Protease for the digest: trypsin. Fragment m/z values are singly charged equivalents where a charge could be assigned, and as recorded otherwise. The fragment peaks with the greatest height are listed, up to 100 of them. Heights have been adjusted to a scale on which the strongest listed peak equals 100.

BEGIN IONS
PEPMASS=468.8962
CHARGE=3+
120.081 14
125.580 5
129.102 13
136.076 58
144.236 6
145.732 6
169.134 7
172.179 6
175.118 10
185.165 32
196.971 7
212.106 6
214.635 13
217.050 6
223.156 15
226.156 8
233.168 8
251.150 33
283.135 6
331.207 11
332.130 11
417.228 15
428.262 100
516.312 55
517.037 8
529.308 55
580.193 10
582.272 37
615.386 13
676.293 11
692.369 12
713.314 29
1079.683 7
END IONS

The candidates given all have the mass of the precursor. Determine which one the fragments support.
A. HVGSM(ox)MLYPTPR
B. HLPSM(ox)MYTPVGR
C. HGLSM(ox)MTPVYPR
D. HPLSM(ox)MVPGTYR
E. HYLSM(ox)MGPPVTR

B, that is, HLPSM(ox)MYTPVGR. Matched b and y ions: 1 for A, 9 for B, 1 for C, 4 for D and 1 for E.

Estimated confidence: probable
Could also be: HLPSMM(ox)YTPVGR (unlikely)
Labelled peaks (best match): [(136.076, "immonium Y"), (175.118, "y1"), (214.635, "y4^2"), (223.156, "a2"), (251.150, "b2"), (331.207, "y3"), (332.130, "internal PSM(ox)"), (417.228, "b4-H2O"), (428.262, "y4"), (529.308, "y5"), (582.272, "b5"), (692.369, "y6"), (713.314, "b6")]